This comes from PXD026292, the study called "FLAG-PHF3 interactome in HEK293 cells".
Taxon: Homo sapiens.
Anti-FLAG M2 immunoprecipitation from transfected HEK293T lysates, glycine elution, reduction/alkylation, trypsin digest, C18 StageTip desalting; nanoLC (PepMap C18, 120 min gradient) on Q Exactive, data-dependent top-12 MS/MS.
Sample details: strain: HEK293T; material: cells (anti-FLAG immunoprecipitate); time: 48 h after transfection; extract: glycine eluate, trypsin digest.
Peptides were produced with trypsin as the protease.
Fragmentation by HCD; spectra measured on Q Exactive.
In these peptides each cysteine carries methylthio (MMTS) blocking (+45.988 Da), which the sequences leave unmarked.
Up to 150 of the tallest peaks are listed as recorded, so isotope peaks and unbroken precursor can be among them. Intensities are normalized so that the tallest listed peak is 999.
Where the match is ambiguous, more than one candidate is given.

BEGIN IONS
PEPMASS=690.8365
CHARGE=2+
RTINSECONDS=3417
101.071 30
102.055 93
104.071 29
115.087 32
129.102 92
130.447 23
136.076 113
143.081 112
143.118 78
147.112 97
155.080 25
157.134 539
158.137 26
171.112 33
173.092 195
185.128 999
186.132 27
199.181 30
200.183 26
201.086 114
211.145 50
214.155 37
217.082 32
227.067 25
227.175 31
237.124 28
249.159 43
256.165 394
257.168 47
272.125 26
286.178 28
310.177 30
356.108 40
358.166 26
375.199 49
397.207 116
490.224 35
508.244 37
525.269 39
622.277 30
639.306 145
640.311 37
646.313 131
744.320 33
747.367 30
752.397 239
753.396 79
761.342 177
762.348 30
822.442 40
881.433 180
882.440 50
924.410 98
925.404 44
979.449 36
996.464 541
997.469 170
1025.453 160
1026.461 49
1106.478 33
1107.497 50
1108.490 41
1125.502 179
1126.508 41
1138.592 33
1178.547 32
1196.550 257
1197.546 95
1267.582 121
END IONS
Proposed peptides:
1. IAAEN(deam)ELNQSYK [99%]
Formula: C59H93N15O23
Precursor mass error: +1.1 ppm
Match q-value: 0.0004
Species: Homo sapiens
Measured neutral mass: 1379.658 Da
Order taken from the database: none
Fragment assignments: imm(Q) = 101.07, imm(E) = 102.06, int(AA-CO) = 115.09, y1-H2O = 129.10, imm(Y) = 136.08, int(AA) = 143.08, y1 = 147.11, a2 = 157.13, a2 M+1 = 158.14, int(AE-CO) = 173.09, b2 = 185.13, b2 M+1 = 186.13, int(AE) = 201.09, b3 = 256.17, b3 M+1 = 257.17, int(AAE) = 272.13, y2 = 310.18, y3 = 397.21, y8-NH3²⁺ = 490.22, y4-NH3 = 508.24, y4 = 525.27, y5-NH3 = 622.28, y5 = 639.31, y5 M+1 = 640.31, y6 = 752.40, y6 M+1 = 753.40, y7 = 881.43, y7 M+1 = 882.44, y8-NH3 = 979.45, y8 = 996.46, y8 M+1 = 997.47, y9-H2O = 1107.50, y9 = 1125.50, y9 M+1 = 1126.51, y10-H2O = 1178.55, y10 = 1196.55, y10 M+1 = 1197.55, y11 = 1267.58